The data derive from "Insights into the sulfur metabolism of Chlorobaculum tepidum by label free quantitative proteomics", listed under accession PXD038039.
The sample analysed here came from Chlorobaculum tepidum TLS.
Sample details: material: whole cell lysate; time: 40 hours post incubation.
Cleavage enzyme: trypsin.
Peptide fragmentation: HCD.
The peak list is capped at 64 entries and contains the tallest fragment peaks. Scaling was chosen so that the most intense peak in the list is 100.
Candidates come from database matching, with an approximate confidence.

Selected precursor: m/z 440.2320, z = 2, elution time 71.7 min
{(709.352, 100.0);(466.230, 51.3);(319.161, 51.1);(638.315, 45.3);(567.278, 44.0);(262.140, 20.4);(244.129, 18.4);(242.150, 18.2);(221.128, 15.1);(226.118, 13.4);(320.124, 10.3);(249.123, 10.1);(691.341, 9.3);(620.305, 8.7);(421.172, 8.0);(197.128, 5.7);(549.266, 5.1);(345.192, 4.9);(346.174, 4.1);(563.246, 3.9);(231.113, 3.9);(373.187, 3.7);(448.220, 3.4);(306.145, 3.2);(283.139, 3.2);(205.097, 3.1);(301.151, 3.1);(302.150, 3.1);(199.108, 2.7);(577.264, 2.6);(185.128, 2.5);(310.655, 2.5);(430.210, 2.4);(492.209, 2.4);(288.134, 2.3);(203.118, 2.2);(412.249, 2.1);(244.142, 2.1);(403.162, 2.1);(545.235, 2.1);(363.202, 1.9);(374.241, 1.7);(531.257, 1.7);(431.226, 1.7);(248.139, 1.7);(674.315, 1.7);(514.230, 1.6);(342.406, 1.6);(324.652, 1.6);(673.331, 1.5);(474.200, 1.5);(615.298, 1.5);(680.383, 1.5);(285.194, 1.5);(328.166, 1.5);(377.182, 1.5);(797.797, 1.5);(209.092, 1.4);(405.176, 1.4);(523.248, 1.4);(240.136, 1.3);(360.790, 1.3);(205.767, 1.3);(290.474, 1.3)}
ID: GLAATFGDK (secure, 99%)
Elemental formula: C39H62N10O13; Theoretical neutral mass: 878.4498 Da; Precursor mass error: -0.4 ppm; Share of listed intensity explained: 83%; Bonds covered: 6 of 8; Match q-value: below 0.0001; Observed mass: 878.449 Da; Residues whose order the peaks leave open: G1-L2, D8-K9
Peak assignments: {"y7": 709.352, "y4": 466.230, "y3": 319.161, "y6": 638.315, "y5": 567.278, "y2": 262.140, "y2-H2O": 244.129, "b3": 242.150, "int. TF-CO": 221.128, "int. FGD": 320.124, "int. TF": 249.123, "y7-H2O": 691.341, "y6-H2O": 620.305, "int. TFGD": 421.172, "y5-H2O": 549.266, "y7-H2O 2+": 346.174, "int. TF-H2O": 231.113, "y4-H2O": 448.220, "int. TFG": 306.145, "int. FG": 205.097, "y3-H2O": 301.151, "int. LA": 185.128, "y6-H2O 2+": 310.655, "int. TFG-H2O": 288.134, "precursor-H2O 2+": 431.226, "int. ATFG": 377.182}